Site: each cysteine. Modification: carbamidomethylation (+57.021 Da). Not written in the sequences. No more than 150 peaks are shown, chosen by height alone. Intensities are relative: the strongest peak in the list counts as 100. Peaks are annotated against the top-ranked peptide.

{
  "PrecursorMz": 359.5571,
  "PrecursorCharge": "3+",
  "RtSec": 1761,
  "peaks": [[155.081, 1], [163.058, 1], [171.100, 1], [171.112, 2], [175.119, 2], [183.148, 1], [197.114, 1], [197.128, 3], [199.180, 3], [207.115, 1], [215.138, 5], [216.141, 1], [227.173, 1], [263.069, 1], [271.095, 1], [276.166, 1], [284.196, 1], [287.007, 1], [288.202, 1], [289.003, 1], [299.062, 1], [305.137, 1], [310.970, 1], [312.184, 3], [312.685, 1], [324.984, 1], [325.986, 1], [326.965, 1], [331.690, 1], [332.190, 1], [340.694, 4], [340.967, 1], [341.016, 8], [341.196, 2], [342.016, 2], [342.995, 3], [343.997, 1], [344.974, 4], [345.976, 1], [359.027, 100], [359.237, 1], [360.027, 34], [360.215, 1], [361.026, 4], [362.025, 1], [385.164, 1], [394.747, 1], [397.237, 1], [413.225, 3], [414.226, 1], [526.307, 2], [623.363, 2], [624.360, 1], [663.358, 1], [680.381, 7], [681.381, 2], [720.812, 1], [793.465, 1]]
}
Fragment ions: y(1)+ at 175.12, y(2)+ at 276.17, y(3)+ at 413.23, y(3)++ at 207.12, y(4)+ at 526.31, y(5)+ at 623.36, y(5)++ at 312.18, y(6)+ at 680.38, y(6)++ at 340.69, y(7)+ at 793.47, y(7)++ at 397.24, b(2)+ at 171.11, b(3)+ at 284.20, y(6)-NH3+ at 663.36, y(6)-H2O++ at 331.69, int(GP) at 155.08, int(IL-CO) at 199.18, int(IL) at 227.17, y(5)++ 13C at 312.69, y(6)-H2O++ 13C at 332.19, y(6)++ 13C at 341.20, y(3)+ 13C at 414.23, y(6)+ 13C at 681.38
Peptide matches:
#1 GILLGPLHTR - secure
Mods: none; Matched intensity: 18%; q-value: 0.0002; Protein: aldehyde dehydrogenase (NAD(+)) (LOC104236891, A0A1U7XQP3); Location: 336-345; Neutral mass: 1075.649 Da; Order taken from the database: G1-I2

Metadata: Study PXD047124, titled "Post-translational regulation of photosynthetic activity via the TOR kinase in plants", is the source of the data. The sample was prepared from Nicotiana benthamiana. Proteins were digested with trypsin. Instrument: Q Exactive, HCD.